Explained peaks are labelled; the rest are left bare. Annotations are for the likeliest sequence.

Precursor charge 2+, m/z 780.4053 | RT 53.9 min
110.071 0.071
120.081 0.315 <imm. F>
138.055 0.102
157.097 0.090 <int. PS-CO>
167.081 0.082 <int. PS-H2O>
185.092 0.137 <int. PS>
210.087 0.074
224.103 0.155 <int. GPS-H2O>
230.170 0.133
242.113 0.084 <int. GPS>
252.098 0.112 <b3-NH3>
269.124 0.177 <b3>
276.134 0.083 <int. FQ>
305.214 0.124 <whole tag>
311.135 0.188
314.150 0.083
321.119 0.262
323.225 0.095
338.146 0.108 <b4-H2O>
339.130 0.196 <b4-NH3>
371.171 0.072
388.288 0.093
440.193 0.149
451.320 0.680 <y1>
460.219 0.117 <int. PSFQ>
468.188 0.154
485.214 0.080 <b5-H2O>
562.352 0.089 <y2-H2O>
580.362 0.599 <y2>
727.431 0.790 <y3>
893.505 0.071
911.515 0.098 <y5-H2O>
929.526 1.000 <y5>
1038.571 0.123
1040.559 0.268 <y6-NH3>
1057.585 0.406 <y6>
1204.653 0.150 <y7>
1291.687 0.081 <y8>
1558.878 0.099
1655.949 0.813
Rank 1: NGPSFQTTFEK[+304.2071]
How sure: 99%
Modifications: a TMTpro tag on K11
Calculated monoisotopic mass: 1558.7952 Da
Precursor error: +0.5 ppm
Intensity explained: 70%
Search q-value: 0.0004
Protein match: Vacuolar protein sorting 13 homolog C (Vps13c, A0A8I5ZMR7)
Location: 977-987
Precursor neutral mass: 1558.796 Da

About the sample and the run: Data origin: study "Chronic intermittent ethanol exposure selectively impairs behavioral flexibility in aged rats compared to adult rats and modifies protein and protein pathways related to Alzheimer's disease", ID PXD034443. Taxon: Rattus norvegicus. Recorded for this sample: material: hippocampus; time: young adult (8 weeks old at start); tmt mix: ethanol gavage and water gavage rats; fraction: 20. enzyme=trypsin. Note that the instrument was Q Exactive HF.